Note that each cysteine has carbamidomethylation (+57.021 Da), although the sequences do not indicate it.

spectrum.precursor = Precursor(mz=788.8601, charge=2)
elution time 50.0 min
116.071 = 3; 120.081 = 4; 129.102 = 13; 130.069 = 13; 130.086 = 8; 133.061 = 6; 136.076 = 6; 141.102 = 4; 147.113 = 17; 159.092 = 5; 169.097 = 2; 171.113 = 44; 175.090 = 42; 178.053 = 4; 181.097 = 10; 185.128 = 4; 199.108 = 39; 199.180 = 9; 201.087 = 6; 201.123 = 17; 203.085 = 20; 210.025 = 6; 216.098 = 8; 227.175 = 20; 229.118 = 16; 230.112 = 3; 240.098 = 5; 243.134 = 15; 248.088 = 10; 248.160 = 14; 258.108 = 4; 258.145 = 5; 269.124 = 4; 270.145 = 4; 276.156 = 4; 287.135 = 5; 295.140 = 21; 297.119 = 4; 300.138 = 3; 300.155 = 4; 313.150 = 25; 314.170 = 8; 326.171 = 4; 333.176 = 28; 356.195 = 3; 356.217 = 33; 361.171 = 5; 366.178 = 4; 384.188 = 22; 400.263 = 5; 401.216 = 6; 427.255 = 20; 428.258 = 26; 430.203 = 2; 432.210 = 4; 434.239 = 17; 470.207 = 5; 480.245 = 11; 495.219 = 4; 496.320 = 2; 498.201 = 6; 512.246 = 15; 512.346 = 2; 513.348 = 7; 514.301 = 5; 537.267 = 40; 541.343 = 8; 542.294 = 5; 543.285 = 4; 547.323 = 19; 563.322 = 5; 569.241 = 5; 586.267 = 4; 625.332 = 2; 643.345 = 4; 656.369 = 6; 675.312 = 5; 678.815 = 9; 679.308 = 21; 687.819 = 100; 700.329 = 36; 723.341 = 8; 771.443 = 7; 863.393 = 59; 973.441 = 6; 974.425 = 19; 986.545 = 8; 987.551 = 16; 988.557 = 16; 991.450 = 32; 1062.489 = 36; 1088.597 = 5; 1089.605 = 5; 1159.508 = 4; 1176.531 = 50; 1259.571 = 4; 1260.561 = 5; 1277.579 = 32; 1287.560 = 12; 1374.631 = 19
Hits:
  MAPTNAQYYGFGEK: near certain
Modified residues: none | Molecular formula: C71H101N17O22S | Calculated mass: 1575.7028 Da | Intensity explained: 65% | From protein: Alpha-glucosidase (PLOB_00004535, A0ABN8N9R5) | Species: Porites lobata | Stretches of unproven order: none
Annotated peaks:
- 147.11: y1
- 276.16: y2
- 333.18: y3
- 480.25: y4
- 537.27: y5
- 700.33: y6
- 863.39: y7
- 991.45: y8
- 1062.49: y9
- 1176.53: y10
- 1277.58: y11
- 1374.63: y12
- 687.82: y12(2+)
- 723.34: y13(2+)
- 203.09: b2
- 300.14: b3
- 586.27: b6
- 129.10: y1-H2O
- 130.09: y1-NH3
- 258.15: y2-H2O
- 973.44: y8-H2O
- 974.43: y8-NH3
- 1159.51: y10-NH3
- 1259.57: y11-H2O
- 1260.56: y11-NH3
- 678.82: y12-H2O(2+)
- 679.31: y12-NH3(2+)
- 498.20: b5-NH3
- 569.24: b6-NH3
- 175.09: a2
- 141.10: AP-CO internal
- 169.10: AP internal
- 171.11: PT-CO internal
- 181.10: PT-H2O internal
- 199.11: PT internal
- 216.10: TN internal
- 269.12: TNA-H2O internal
- 270.15: APT internal
- 287.14: TNA internal
- 295.14: PTN-H2O internal
- 313.15: PTN internal
- 384.19: APTN internal
- 512.25: PTNAQ internal
- 675.31: PTNAQY internal
- 120.08: F immonium
- 136.08: Y immonium

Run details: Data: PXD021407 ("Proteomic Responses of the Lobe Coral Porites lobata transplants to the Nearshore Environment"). Material from Porites lobata was analysed. The sample: material: coral fragment; extract: host S9 post-mitochondrial protein fraction, tryptic digest. Proteins were cut into peptides with trypsin. The instrument was Q Exactive, and the fragmentation method was HCD.